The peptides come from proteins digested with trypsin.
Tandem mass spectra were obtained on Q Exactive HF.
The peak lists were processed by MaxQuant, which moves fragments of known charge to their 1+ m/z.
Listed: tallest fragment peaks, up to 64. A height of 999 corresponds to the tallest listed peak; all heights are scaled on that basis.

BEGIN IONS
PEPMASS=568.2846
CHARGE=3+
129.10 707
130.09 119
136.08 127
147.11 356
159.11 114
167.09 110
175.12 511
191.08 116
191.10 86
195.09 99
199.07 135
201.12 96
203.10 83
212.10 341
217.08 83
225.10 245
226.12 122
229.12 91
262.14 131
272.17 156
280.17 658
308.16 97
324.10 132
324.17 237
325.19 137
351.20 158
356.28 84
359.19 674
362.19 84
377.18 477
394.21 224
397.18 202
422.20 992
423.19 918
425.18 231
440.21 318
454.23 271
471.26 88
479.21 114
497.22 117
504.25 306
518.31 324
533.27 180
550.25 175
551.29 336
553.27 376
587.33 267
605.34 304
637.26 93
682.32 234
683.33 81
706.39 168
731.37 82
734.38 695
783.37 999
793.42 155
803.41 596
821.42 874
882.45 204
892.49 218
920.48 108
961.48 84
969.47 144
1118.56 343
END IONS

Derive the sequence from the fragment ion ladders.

Precursor record: m/z 568.2846 | charge 3+ | neutral mass 1701.832 Da.

The y series is read from the C-terminus and starts from water plus a proton (19.018):
y1 147.11: +128.09 = K
y2 262.14: +115.03 = D
y3 359.19: +97.05 = P
y5 553.27: +194.08 = a gap (could be G + H, in either order)
y6 682.32: +129.05 = E
y7 783.37: +101.05 = T
y9 969.47: +186.10 = a gap (could be S + V, in either order)
What is left from the last y ion to MH+: 733.37 = a gap that this step does not resolve

Reading the b ions from the N-terminus, with a proton (1.007) as the start:
b? 518.31: +517.30 = a gap that this step does not resolve
b? 605.34: +87.03 = S
b? 734.38: +129.04 = E
b? 821.42: +87.04 = S
b? 920.48: +99.06 = V

Sequence with mass gaps: [gap 517.30]SESVTE[gap 194.08]PDK.

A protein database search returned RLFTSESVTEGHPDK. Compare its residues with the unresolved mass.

517.30 Da is RLFT, whose residues add up to 517.301.
194.08 Da is GH, whose residues add up to 194.080.
Its calculated mass is 1701.832 Da, and the precursor gives 1701.832.

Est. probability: 0.99
Peak identities:
m/z 783.37: y7
m/z 821.42: b7
m/z 129.10: y1-H2O
m/z 734.38: b6
m/z 359.19: y3
m/z 803.41: b7-H2O
m/z 553.27: y5
m/z 147.11: y1
m/z 518.31: b4
m/z 605.34: b5
m/z 587.33: b5-H2O
m/z 682.32: y6
m/z 425.18: internal TEGH
m/z 892.49: a8
m/z 706.39: a6
m/z 793.42: a7
m/z 969.47: y9
m/z 262.14: y2
m/z 130.09: y1-NH3
m/z 920.48: b8